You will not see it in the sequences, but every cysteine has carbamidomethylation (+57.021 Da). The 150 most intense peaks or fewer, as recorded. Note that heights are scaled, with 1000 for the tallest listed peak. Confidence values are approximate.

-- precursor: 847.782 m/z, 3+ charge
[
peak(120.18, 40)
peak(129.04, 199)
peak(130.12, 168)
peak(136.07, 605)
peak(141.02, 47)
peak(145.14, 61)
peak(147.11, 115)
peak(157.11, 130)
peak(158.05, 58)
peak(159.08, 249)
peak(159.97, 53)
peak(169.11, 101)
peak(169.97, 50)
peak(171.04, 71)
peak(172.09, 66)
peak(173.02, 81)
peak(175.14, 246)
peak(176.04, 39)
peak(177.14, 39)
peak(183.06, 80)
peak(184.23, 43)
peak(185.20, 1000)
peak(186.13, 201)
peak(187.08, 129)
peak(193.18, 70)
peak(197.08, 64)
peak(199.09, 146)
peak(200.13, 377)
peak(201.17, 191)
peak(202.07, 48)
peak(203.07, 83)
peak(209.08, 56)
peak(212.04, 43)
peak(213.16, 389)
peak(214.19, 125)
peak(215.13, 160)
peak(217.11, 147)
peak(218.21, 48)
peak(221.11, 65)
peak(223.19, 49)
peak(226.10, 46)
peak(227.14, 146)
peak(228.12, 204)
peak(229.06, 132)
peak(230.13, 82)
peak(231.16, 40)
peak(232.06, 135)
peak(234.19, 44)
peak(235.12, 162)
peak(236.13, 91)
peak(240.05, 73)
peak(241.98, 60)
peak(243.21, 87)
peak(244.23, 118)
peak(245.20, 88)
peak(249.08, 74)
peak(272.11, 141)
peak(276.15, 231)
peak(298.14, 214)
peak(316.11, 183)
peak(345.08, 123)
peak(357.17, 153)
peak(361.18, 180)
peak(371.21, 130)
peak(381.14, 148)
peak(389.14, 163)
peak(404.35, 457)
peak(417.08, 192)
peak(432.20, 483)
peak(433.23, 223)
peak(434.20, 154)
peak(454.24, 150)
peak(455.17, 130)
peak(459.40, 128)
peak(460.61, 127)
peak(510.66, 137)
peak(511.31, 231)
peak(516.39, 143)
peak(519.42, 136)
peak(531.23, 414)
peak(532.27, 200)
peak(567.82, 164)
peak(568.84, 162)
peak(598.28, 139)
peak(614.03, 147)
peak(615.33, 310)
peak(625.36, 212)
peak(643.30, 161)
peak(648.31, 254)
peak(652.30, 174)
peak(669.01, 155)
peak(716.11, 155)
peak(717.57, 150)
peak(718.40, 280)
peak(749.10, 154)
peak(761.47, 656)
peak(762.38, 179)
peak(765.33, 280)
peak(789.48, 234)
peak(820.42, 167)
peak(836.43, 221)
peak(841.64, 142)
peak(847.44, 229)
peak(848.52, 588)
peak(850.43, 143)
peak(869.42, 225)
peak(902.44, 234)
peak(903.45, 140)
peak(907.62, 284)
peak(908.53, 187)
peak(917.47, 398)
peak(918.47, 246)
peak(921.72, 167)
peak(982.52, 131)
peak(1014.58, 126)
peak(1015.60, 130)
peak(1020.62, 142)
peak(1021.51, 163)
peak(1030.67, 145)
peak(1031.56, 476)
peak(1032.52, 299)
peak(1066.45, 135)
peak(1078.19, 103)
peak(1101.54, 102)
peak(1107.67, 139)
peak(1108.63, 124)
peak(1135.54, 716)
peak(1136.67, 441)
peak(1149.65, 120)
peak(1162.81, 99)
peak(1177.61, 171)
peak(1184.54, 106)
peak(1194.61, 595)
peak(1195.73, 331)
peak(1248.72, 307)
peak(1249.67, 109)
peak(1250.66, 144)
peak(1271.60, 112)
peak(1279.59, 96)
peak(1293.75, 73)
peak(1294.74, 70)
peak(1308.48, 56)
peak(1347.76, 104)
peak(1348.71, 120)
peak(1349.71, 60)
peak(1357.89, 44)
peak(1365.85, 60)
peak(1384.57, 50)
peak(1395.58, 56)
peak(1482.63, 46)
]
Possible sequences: {"DTVQAHLAALDLVYNGVIEDTRK": "99%"}
Modified residues: none; Molecular formula: C111H181N31O37; Monoisotopic mass: 2540.3235 Da; Share of listed intensity explained: 36%; Bonds covered: 18 of 22; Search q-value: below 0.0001; Protein's organism: Mycolicibacterium smegmatis; Observed mass: 2540.324 Da; Order taken from the database: D1-T2, Q4-H6, T21-R22
Identified fragments: b11+ = 1135.54; y6+ = 761.47; immonium Y = 136.07; y10+ = 1194.61; y11+++ = 432.20; y9+ = 1031.56; y3+ = 404.35; b11+ M+1 = 1136.67; y8+ = 917.47; y10+ M+1 = 1195.73; b12+ = 1248.72; y9+ M+1 = 1032.52; b7+ = 765.33; y5+ = 648.31; y8+ M+1 = 918.47; b8+ = 836.43; b3-H2O+ = 298.14; b3+ = 316.11; y6+ M+1 = 762.38; b6+ = 652.30; y10-NH3+ = 1177.61; b9++ = 454.24; b2+ = 217.11; b2-H2O+ = 199.09; y9++ = 516.39; b10+ = 1020.62; b16++ = 841.64; y4+ = 519.42; y8++ = 459.40; y1+ = 147.11; b12+ M+1 = 1249.67; b13+ = 1347.76; y11+ = 1293.75; y11+ M+1 = 1294.74

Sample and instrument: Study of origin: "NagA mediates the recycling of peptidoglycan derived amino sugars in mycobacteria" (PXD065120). This one is from Mycolicibacterium smegmatis. Sample conditions: material: whole cells; medium: Middlebrook 7H9; time: mid-exponential phase (OD600 0.8); genotype: nagA deletion mutant. The digestion used trypsin. What were the spectra measured on? Orbitrap Fusion. MS2 resolution: low (0.5 m/z tolerance).